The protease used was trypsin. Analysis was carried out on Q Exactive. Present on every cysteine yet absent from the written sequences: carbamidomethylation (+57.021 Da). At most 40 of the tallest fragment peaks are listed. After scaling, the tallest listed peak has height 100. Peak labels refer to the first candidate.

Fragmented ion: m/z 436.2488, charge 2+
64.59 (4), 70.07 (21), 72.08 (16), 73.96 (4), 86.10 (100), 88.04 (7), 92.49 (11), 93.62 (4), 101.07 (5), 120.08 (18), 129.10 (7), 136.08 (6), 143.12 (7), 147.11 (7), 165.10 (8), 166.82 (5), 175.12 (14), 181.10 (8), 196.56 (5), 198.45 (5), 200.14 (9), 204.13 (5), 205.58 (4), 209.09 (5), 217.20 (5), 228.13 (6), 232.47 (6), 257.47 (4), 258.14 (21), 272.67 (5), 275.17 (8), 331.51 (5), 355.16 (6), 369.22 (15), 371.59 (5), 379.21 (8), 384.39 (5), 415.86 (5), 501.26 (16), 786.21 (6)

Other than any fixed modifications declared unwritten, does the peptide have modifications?
Negative.

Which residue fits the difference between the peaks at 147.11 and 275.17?
A difference of 128.06 is observed; it matches glutamine (Q), residue mass 128.06.

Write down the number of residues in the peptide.
The peptide has 8 residues.

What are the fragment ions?
147.11	y1 +K
275.17	y2 +Q
501.26	y4 +PE
258.14	b3 +SGL
129.10	y1-H2O
355.16	int. PEQ
70.07	imm. P
86.10	imm. L/I
101.07	imm. Q

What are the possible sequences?
- SGLLPEQK	fairly high, 95%

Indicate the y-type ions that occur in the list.
y1, y2 and y4.

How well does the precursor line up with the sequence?
Error in ppm: +2.3 (calculated m/z 436.2478).

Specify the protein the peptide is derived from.
Vigilin (HDLBP, A0A671VJ82), residues 17 to 24.

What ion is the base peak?
The peak at m/z 86.10 is the ion imm. L/I, which here means the immonium ion of leucine or isoleucine.